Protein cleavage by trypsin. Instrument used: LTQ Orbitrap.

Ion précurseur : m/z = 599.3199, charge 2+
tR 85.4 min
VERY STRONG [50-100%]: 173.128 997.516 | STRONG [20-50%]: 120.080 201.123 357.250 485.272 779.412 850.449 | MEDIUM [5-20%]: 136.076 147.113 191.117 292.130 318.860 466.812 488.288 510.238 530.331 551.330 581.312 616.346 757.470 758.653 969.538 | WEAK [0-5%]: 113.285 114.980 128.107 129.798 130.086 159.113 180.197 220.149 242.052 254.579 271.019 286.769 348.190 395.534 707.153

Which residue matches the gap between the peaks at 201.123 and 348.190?
The spacing comes out at 147.067. That corresponds to phenylalanine (F), residue mass 147.068.

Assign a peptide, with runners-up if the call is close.
  TVFAYQMPLK (almost certain)

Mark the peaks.
F immonium = 120.08, y1-17 = 130.09, Y immonium = 136.08, y1 = 147.11, a2 = 173.13, b2 = 201.12, int. YQ = 292.13, b3 = 348.19, y3 = 357.25, y4 = 488.29, int. FAYQ = 510.24, y5 = 616.35, y6 = 779.41, y7 = 850.45, y8 = 997.52

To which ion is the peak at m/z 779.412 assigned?
The ion y6 accounts for m/z 779.412: the last 6 residues (YQMPLK), charge 1+.